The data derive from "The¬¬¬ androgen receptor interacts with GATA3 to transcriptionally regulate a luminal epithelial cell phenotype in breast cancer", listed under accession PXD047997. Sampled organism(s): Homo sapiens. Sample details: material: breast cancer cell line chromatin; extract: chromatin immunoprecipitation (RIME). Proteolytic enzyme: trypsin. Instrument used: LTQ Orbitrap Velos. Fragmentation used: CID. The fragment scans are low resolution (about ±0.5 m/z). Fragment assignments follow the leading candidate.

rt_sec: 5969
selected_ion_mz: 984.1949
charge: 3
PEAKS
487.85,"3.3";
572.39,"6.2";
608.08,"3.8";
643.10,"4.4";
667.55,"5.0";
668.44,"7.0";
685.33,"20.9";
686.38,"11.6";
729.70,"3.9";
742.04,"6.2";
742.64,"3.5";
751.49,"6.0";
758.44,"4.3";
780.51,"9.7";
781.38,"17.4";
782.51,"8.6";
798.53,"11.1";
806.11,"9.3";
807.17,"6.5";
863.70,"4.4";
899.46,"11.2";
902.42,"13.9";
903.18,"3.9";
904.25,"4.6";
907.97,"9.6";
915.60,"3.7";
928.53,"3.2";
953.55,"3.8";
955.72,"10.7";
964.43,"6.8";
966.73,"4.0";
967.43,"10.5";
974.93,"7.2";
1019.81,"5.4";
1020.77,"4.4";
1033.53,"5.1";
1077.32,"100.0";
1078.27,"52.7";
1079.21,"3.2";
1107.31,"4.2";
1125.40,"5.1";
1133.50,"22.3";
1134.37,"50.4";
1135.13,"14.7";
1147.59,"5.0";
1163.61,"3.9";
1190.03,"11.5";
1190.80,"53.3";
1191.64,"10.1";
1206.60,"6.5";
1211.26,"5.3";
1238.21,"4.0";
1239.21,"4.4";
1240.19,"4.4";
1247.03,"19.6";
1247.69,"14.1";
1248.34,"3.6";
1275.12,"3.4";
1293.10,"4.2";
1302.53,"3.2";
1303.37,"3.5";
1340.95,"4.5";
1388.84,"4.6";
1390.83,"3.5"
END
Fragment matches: 1077.32 is y18++, 1133.50 is y19++, 685.33 is b6+ or y12++, 1247.03 is y21++ or b21++, 781.38 is b7-NH3+, 1190.03 is y20++, 899.46 is y15++, 798.53 is b7+, 780.51 is b7-H2O+, 907.97 is y23+++, 782.51 is b7-NH3+ iso1, 572.39 is b5+, 742.04 is y13++, 1388.84 is b24++
Top hit: DNTQLLINQLWQ(+0.98)LPTERVEEAIVAR
Probability: 40%
Close rivals: DNTQLLIN(+0.98)QLWQLPTERVEEAIVAR (35%); DNTQLLINQ(+0.98)LWQLPTERVEEAIVAR (20%)
These differ only in where the modification sits.
Source protein: Ribosome biogenesis regulatory protein homolog (RRS1, Q15050) | Position in protein: 67-91 | Protein's organism: Homo sapiens | Neutral mass: 2949.563 Da